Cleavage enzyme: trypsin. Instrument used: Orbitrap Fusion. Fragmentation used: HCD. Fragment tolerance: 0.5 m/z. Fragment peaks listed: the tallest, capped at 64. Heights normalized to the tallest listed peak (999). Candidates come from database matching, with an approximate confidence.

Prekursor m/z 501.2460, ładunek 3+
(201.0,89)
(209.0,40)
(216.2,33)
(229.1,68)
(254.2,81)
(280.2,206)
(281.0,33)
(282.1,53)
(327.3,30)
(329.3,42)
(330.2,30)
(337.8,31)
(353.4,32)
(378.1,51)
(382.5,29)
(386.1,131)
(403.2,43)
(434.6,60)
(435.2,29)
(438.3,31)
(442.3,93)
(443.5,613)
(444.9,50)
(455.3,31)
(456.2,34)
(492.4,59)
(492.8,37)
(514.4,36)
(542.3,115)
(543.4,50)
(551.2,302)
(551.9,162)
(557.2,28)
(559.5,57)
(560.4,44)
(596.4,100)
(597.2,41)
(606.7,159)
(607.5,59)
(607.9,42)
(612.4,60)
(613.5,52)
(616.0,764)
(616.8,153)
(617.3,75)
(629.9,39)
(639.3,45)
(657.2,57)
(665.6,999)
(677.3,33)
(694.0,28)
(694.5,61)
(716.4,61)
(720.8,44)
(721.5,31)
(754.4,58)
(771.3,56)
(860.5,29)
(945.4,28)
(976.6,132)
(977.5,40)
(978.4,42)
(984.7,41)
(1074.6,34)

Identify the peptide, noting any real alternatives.
ATVETDNPDLRDR (very high)

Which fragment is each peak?
201.0 = b4++; 254.2 = b3-H2O+; 280.2 = y4++; 386.1 = y6++; 443.5 = y7++; 542.3 = y4-NH3+ or y9-H2O++; 551.2 = y9++; 559.5 = y4+; 606.7 = b11++ or y10-H2O++; 616.0 = y10++; 665.6 = y11++; 771.3 = y6+

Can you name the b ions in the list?
b4.

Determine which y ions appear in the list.
y4, y6, y7, y9, y10 and y11.

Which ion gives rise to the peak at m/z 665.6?
m/z 665.6 is labelled y11++, which refers to the last 11 residues (VETDNPDLRDR), charge 2+.